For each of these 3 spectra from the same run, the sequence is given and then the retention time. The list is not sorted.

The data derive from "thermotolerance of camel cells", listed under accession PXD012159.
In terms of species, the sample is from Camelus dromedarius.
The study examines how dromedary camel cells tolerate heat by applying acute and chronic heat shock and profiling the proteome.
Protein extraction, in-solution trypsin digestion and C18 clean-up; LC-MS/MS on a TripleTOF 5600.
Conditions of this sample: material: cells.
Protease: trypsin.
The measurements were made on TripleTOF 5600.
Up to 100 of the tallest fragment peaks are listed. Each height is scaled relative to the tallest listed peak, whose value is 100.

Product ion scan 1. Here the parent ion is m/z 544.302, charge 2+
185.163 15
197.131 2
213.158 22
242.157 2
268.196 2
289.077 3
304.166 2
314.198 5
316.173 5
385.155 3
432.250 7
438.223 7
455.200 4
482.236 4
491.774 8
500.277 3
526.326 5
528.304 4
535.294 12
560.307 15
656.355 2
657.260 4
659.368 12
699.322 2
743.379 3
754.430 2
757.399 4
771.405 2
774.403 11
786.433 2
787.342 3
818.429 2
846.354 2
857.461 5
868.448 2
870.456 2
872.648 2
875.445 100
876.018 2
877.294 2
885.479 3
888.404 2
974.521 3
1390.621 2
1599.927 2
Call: LVTDVQSAVR
Confidence: confident
Other possibilities: none
Ion assignments:
185.163 → a(2)
213.158 → b(2)
314.198 → b(3)
432.250 → y(4)
438.223 → y(8)^2
528.304 → b(5)
535.294 → precursor-18^2
560.307 → y(5)
656.355 → b(6)
659.368 → y(6)
743.379 → b(7)
774.403 → y(7)
857.461 → y(8)-18
875.445 → y(8)
974.521 → y(9)
Elution time: 20.1 minutes

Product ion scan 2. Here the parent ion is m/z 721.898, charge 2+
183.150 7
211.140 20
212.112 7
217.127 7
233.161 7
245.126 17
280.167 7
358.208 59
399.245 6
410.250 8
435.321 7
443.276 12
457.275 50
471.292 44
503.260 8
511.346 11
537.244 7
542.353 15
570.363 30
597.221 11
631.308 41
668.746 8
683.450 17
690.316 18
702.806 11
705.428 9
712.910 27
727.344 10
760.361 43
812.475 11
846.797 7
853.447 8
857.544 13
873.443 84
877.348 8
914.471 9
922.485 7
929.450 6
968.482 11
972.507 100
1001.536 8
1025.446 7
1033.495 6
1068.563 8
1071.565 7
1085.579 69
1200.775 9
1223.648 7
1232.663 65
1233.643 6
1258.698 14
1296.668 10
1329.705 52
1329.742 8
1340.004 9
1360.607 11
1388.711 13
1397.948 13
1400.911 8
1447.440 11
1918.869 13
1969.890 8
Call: IPFLVLEC[Carbamidomethyl]PNLK
Confidence: confident
Other possibilities: none
Ion assignments:
183.150 → a(2)
211.140 → b(2)
217.127 → int. PF-28
245.126 → int. PF
358.208 → b(3)
457.275 → int. PFLV
471.292 → b(4)
570.363 → b(5)
631.308 → y(5)
683.450 → b(6)
712.910 → precursor-18^2
760.361 → y(6)
812.475 → b(7)
873.443 → y(7)
972.507 → b(8)
1068.563 → y(9)-17
1085.579 → y(9)
1232.663 → y(10)
1296.668 → b(11)
1329.742 → y(11)
Elution time: 37.5 minutes

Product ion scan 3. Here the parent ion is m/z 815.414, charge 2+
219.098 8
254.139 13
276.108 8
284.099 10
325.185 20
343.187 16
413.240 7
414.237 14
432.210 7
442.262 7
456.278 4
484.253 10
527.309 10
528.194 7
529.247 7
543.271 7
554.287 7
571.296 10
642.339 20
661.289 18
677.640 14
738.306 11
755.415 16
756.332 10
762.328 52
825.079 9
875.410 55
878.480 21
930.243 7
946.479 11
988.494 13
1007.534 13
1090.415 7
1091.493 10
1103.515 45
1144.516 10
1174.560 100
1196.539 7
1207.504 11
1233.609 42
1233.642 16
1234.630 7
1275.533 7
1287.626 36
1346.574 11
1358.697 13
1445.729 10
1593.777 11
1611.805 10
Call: ALSAIADLLTNDQER
Confidence: confident
Other possibilities: none
Ion assignments:
254.139 → b(3)-18
325.185 → b(4)-18
343.187 → b(4)
413.240 → int. IADL
432.210 → y(3)
442.262 → int. LLTN
456.278 → b(5)
527.309 → b(6)
529.247 → y(4)-18
543.271 → y(9)-18^2
642.339 → b(7)
661.289 → y(5)
755.415 → b(8)
762.328 → y(6)
875.410 → y(7)
988.494 → y(8)
1103.515 → y(9)
1174.560 → y(10)
1287.626 → y(11)
1358.697 → y(12)
1445.729 → y(13)
Elution time: 36.6 minutes